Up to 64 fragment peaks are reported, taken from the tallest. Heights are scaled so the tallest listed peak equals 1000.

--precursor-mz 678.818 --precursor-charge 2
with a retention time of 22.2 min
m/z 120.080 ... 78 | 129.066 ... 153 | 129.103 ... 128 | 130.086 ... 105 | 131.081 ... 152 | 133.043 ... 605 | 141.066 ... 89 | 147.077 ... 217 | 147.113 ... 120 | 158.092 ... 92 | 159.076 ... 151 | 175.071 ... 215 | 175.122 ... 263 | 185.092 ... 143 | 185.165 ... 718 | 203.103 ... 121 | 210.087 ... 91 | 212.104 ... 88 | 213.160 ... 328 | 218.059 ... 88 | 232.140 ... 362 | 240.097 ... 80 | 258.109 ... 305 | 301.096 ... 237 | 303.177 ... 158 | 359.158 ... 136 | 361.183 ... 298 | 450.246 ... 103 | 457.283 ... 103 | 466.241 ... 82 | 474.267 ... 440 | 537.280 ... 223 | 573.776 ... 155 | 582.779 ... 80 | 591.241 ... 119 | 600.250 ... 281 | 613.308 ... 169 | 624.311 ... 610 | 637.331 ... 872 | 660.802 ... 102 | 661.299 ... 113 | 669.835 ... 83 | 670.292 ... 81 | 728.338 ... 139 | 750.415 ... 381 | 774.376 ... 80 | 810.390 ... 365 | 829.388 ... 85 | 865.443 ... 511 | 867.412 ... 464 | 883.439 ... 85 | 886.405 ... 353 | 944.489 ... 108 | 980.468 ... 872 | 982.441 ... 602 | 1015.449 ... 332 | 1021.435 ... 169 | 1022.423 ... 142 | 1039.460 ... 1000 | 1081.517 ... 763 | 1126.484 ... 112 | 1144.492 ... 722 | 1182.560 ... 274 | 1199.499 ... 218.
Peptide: VIEEGTDFYQR
Match confidence: 90%
Mods: none
Chemical formula: C60H89N15O21
Backbone bonds with an ion: 9 of 10
Species: Scophthalmus maximus
Observed mass: 1355.621 Da
Order taken from the database: V1-I2
Fragment ions:
y9 1144.492
a2 185.165
y7 886.405
y8 1015.449
b2 213.160
y1 175.122
y4 613.308
y2 303.177
y5 728.338
y9-18 1126.484
y1-17 158.092
y6 829.388
y3 466.241
F immonium 120.080

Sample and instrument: The sample is from Scophthalmus maximus. Sample details: material: liver lipid droplets; time: 48 hours post-injection; treatment: PBS injection (control). Enzyme: trypsin. Acquisition details: instrument Q Exactive HF, fragmentation HCD.